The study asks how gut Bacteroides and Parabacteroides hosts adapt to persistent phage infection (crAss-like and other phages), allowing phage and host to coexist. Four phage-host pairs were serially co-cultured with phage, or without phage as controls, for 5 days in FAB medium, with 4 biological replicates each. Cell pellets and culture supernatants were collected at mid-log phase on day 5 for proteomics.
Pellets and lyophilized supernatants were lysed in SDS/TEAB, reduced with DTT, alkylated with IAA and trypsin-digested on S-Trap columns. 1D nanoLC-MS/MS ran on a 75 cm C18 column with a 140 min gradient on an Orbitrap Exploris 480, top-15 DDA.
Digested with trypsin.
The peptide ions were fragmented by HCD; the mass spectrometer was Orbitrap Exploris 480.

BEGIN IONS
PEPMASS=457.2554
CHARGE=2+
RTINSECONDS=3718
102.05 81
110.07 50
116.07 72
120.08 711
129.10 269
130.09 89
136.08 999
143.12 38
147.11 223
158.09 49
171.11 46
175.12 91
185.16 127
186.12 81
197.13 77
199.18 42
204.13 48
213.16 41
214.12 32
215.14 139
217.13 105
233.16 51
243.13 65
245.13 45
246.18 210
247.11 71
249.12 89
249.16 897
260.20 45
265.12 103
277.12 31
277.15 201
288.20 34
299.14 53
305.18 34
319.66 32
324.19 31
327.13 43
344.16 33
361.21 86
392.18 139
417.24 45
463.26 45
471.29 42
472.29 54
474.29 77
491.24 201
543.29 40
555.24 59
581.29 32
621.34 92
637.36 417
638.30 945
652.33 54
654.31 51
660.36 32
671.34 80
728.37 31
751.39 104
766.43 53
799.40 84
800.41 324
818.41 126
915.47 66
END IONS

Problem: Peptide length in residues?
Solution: Residue count: 7.

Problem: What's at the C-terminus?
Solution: Lysine, symbol K.

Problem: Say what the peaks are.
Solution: 147.11 [y_1], 246.18 [y_2], 361.21 [y_3], 474.29 [y_4], 637.36 [y_5], 800.41 [y_6], 277.15 [b_2], 129.10 [y_1-H2O], 130.09 [y_1-NH3], 249.16 [a_2], 299.14 [internal-YY-CO], 327.13 [internal-YY], 392.18 [internal-YLD], 555.24 [internal-YYLD], 136.08 [imm Y]

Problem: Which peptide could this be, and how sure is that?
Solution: IYYLDVK (strong)